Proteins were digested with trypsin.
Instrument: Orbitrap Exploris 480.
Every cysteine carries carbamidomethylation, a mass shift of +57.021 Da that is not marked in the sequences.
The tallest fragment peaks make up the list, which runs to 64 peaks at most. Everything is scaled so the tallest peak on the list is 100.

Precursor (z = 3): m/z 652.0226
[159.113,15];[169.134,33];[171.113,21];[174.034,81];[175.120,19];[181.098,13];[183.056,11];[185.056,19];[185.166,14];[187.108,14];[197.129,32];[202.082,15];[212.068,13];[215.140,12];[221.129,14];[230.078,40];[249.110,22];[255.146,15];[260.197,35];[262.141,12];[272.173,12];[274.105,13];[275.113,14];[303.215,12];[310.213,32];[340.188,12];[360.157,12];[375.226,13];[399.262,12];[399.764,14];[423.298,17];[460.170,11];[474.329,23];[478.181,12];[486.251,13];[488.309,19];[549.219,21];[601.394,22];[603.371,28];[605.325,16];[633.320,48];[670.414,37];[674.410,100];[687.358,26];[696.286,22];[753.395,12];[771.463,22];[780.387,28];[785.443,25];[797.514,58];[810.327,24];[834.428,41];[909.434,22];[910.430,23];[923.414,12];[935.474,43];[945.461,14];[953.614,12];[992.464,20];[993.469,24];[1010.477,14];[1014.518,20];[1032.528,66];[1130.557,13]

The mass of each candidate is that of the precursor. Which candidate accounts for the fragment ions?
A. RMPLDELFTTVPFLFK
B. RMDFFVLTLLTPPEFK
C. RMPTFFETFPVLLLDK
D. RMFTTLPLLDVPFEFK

C; RMPTFFETFPVLLLDK.

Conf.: very high
Marked peaks: 262.141 is y2, 310.213 is int PVL, 375.226 is y3, 399.262 is y7²⁺, 423.298 is int PVLL, 486.251 is b4, 488.309 is y4, 601.394 is y5, 605.325 is a5, 633.320 is b5, 780.387 is b6, 797.514 is y7, 909.434 is b7, 910.430 is b7 M+1, 992.464 is b8-H2O, 993.469 is b8-H2O M+1, 1010.477 is b8